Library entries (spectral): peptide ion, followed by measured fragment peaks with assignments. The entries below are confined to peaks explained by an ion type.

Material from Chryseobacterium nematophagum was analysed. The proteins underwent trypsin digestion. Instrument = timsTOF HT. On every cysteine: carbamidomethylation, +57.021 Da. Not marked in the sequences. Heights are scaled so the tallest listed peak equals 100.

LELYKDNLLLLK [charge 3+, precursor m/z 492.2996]
373.279  20% = y3 | 478.808  62% = y8^2 | 486.364  18% = y4
599.445  28% = y5 | 616.889  17% = y10^2 | 664.900  14% = b11^2
681.415  94% = y11^2 | 828.513  27% = y7 | 876.462  26% = b7
939.591  14% = y8-17 | 989.529  28% = b8 | 1119.685  100% = y9
Confidence: firm, 99%

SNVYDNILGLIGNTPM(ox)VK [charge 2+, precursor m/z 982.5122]
301.147  8% = b3 | 473.241  9% = y4-17 | 490.270  44% = y4
506.221  9% = int(YDNI) | 579.242  8% = b5 | 591.322  19% = y5
693.285  20% = b6 | 698.385  23% = y7-64 | 705.368  16% = y6
762.381  100% = y7 | 778.374  8% = a7 | 789.343  37% = b7-17
806.368  59% = b7 | 875.468  49% = y8 | 902.431  15% = b8-17
919.448  14% = b8 | 976.479  11% = b9 | 988.546  30% = y9
1045.568  68% = y10 | 1089.564  29% = b10 | 1158.648  35% = y11
1202.632  10% = b11
Confidence: firm, 99%

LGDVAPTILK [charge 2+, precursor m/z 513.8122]
272.123  4% = int(GDV) | 286.139  17% = b3 | 373.282  3% = y3
385.206  3% = b4 | 428.249  4% = a5 | 456.251  3% = b5
456.314  2% = y4-18 | 474.333  6% = y4 | 505.304  3% = precursor-17^2
553.371  4% = y5-18 | 571.381  81% = y5 | 626.350  3% = a7
636.330  7% = b7-18 | 642.420  78% = y6 | 654.354  4% = b7
741.487  26% = y7 | 749.414  3% = b8-18 | 767.427  3% = b8
839.493  2% = y8-17 | 856.518  28% = y8 | 895.526  3% = y9-18
913.538  100% = y9
Confidence: firm, 99%

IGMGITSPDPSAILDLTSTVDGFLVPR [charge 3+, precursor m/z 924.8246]
272.170  21% = y2 | 371.243  37% = y3 | 484.328  31% = y4
573.312  13% = b6 | 581.294  16% = int(PDPSAI) | 597.327  10% = int(PSAILD)
631.389  22% = y5 | 660.337  20% = b7 | 688.409  41% = y6
803.443  100% = y7 | 872.419  10% = b9 | 902.512  37% = y8
1003.558  45% = y9 | 1038.498  15% = b11-18 | 1090.592  19% = y10
1109.531  10% = b12-18 | 1127.548  30% = b12 | 1128.542  33% = b12 isotope
1191.637  50% = y11 | 1240.628  31% = b13 | 1353.719  25% = b14
1450.710  15% = b15-18 | 1468.725  34% = b15 | 1581.815  30% = b16
1664.851  10% = b17-18 | 2113.116  15% = y20 | 2182.138  14% = y21-18
Confidence: firm, 99%